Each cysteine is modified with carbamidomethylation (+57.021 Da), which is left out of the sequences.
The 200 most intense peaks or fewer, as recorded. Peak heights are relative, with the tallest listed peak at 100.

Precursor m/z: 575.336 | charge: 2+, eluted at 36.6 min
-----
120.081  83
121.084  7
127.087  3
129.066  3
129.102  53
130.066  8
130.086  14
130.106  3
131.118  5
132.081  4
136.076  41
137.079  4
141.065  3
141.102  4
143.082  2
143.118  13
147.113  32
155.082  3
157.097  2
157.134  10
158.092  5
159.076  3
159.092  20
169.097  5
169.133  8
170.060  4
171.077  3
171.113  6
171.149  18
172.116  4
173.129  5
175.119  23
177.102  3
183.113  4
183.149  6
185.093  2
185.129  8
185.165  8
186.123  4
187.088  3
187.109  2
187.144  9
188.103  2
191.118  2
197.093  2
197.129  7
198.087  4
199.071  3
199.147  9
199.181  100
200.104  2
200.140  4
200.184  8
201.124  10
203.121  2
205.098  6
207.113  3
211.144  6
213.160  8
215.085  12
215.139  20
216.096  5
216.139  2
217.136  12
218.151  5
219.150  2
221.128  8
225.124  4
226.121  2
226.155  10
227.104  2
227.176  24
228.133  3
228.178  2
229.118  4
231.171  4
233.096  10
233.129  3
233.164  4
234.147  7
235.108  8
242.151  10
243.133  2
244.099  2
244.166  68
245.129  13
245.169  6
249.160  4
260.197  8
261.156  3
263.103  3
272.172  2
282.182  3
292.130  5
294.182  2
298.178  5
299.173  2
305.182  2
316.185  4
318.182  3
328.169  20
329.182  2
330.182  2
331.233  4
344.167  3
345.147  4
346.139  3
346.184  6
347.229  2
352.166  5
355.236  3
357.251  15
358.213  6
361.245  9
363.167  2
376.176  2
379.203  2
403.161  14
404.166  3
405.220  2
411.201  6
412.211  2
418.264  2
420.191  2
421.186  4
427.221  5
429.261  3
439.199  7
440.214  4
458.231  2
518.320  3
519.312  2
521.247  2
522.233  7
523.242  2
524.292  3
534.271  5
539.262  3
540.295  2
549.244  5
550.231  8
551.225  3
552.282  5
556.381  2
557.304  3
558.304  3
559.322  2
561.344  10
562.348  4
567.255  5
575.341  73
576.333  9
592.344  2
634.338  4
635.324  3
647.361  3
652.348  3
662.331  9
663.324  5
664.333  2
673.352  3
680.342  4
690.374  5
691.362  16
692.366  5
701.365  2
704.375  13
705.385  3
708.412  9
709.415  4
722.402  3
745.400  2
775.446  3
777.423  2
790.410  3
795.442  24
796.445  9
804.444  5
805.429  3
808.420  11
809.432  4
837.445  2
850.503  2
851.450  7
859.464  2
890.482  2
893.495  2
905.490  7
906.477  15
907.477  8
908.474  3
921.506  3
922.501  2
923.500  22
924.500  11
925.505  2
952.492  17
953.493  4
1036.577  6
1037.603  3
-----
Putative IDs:
1) IIQSFGFLPK	confident
Modifications: none
Formula: C57H88N12O13
Calculated mass: 1148.6594 Da
Explained intensity: 44%
Bonds covered: 8 of 9
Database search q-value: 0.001
Precursor neutral mass: 1148.657 Da
Order taken from the database: G6-F7
Labelled peaks: 120.08 is imm. F, 121.08 is imm. F isotope, 129.10 is y1-H2O, 130.09 is y1-NH3, 130.11 is y1-H2O isotope, 147.11 is y1, 199.18 is a2, 200.18 is a2 isotope, 226.16 is y2-H2O, 227.18 is b2, 228.18 is b2 isotope, 244.17 is y2, 245.17 is y2 isotope, 292.13 is internal-SFG, 318.18 is internal-GFL, 329.18 is internal-IQS, 352.17 is internal-FGF, 355.24 is b3, 357.25 is y3, 358.21 is internal-FLP, 363.17 is internal-QSF, 420.19 is internal-QSFG, 439.20 is internal-SFGF, 561.34 is y5, 562.35 is y5 isotope, 575.34 is p^2, 708.41 is y6, 709.42 is y6 isotope, 777.42 is y7-H2O, 795.44 is y7, 796.45 is y7 isotope, 905.49 is y8-H2O, 906.48 is y8-NH3, 907.48 is y8-NH3 isotope, 908.47 is y8-NH3 2nd isotope, 923.50 is y8, 924.50 is y8 isotope, 925.51 is y8 2nd isotope, 1036.58 is y9

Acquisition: The proteins were cleaved with trypsin. Spectra were acquired by HCD fragmentation; the instrument was Q Exactive HF.